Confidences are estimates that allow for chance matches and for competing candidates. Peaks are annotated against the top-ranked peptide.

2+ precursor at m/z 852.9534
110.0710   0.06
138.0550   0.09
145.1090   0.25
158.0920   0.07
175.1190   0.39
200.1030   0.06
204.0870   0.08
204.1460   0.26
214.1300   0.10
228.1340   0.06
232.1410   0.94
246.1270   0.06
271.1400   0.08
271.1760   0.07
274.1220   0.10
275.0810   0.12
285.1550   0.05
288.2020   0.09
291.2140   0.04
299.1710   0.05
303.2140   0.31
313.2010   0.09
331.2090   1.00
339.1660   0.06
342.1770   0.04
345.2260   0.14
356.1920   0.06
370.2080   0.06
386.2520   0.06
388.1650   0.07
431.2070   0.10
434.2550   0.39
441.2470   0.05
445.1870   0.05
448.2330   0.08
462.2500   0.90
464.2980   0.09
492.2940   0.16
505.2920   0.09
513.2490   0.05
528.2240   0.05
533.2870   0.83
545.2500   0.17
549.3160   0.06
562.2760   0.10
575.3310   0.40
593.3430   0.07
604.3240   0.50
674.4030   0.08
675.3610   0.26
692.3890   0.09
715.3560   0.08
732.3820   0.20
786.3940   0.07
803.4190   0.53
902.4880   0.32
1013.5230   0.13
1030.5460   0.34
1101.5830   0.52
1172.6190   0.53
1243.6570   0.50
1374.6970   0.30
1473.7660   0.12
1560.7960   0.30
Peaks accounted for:
145.1090,intact tag
158.0920,y1-NH3+
175.1190,y1+
200.1030,internal AQ
204.1460,a1+
228.1340,internal QV
232.1410,b1+
246.1270,internal C[+57.0215]L-CO
271.1400,internal AAQ
271.1760,y2-NH3+
274.1220,internal C[+57.0215]L
275.0810,internal NC[+57.0215]
285.1550,internal GLN
288.2020,y2+
299.1710,internal AQV
303.2140,a2+
313.2010,b2-H2O+
331.2090,b2+
342.1770,internal AAAQ
356.1920,internal QVAG
370.2080,internal AAQV
388.1650,internal LNC[+57.0215]
431.2070,y3-NH3+
434.2550,a3+
445.1870,internal GLNC[+57.0215]
448.2330,y3+
462.2500,b3+
505.2920,a4+
533.2870,b4+
545.2500,y4-NH3+
562.2760,y4+
604.3240,b5+
675.3610,b6+
715.3560,y6-NH3+
732.3820,y6+
786.3940,b7-NH3+
803.4190,b7+
902.4880,b8+
1013.5230,b10-NH3+
1030.5460,b10+
1101.5830,y10+
1172.6190,y11+
1243.6570,y12+
1374.6970,y13+
1473.7660,y14+
Potential peptides:
  [+144.1021]-SVMAAAQVAGLNC[+57.0215]LR - 99%
Elemental formula: C68[13C]3H125N22[15N]O21S2; Mass error: -0.6 ppm; Cleavages seen: 14 of 14; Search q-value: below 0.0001; Organism: Mus musculus; Observed mass: 1703.892 Da; Order not fixed by the main ion series: none

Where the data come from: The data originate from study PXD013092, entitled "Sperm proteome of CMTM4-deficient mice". Derived from Mus musculus. Sample conditions: material: sperm; itraq mix: Cmtm4 knockout and wild type. The proteins underwent trypsin digestion. Data acquired on Q Exactive.